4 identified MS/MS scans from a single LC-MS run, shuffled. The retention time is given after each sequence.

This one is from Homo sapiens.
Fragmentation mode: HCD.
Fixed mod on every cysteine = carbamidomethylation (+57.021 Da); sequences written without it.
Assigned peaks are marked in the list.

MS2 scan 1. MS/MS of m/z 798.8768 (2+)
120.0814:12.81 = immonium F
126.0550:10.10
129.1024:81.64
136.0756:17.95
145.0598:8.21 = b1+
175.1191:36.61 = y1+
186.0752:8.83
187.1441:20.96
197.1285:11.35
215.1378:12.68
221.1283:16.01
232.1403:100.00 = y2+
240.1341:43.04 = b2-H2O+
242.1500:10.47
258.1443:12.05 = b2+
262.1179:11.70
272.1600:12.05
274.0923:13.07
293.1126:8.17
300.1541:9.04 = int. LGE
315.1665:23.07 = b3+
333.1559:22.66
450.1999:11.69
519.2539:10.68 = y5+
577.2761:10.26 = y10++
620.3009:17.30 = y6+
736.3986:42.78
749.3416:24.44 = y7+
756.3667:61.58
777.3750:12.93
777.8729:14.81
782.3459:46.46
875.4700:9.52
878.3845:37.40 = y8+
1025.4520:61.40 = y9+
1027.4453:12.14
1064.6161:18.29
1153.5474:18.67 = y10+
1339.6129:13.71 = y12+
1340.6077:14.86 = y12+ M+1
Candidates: {"[+43.0058]-TLGEKFEETTADGR": "99%"}
Elution time: 28.9 minutes

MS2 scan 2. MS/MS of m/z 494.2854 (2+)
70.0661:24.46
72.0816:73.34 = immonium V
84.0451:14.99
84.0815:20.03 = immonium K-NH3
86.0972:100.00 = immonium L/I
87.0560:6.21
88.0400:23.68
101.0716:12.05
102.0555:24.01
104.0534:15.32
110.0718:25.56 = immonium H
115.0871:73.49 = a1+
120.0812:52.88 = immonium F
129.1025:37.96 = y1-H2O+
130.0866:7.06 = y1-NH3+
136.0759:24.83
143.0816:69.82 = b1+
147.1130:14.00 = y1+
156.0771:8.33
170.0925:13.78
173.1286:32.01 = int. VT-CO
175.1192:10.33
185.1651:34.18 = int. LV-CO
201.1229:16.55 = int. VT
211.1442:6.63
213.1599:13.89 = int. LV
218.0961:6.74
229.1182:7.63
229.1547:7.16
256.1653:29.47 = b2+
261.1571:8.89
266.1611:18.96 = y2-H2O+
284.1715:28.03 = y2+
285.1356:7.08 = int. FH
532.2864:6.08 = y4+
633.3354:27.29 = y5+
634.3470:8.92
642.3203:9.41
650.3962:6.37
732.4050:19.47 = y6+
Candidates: {"[+43.0058]-VLVTTFHK": "99%"}
Elution time: 34.5 minutes

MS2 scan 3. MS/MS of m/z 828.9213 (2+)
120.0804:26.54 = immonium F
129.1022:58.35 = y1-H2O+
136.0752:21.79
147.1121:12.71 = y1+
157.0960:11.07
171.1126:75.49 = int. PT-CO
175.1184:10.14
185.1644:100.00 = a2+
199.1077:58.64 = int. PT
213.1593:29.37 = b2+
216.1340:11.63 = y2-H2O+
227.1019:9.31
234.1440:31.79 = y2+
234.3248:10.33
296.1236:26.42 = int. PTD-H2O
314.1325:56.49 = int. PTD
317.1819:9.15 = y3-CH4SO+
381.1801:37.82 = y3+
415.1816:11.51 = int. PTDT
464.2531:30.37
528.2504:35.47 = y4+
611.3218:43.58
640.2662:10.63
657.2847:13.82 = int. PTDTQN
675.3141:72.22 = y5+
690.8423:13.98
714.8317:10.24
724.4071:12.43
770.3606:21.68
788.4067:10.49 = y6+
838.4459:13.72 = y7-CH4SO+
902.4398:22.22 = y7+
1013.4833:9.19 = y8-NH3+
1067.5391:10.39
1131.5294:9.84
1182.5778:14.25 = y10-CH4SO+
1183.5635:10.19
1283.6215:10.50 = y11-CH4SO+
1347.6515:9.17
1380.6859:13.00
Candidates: {"IVPTDTQNIFFM[+15.9949]SK": "99%"}
Elution time: 46.4 minutes

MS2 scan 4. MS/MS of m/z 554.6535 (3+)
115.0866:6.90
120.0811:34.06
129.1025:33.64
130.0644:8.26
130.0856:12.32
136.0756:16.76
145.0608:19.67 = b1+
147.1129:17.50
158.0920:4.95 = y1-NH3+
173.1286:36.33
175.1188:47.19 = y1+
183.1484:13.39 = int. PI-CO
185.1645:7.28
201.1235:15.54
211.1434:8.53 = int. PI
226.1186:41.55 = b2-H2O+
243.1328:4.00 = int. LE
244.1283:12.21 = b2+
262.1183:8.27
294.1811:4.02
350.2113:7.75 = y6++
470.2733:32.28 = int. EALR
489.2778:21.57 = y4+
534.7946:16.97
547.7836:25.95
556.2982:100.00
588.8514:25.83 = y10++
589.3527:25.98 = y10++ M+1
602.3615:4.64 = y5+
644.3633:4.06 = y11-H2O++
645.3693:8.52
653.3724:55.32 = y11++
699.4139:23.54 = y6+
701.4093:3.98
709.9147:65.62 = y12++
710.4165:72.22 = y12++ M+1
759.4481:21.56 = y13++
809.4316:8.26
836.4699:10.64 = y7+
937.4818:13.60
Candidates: {"[+43.0058]-TVLEALRHPIQVSR": "99%"}
Elution time: 39.5 minutes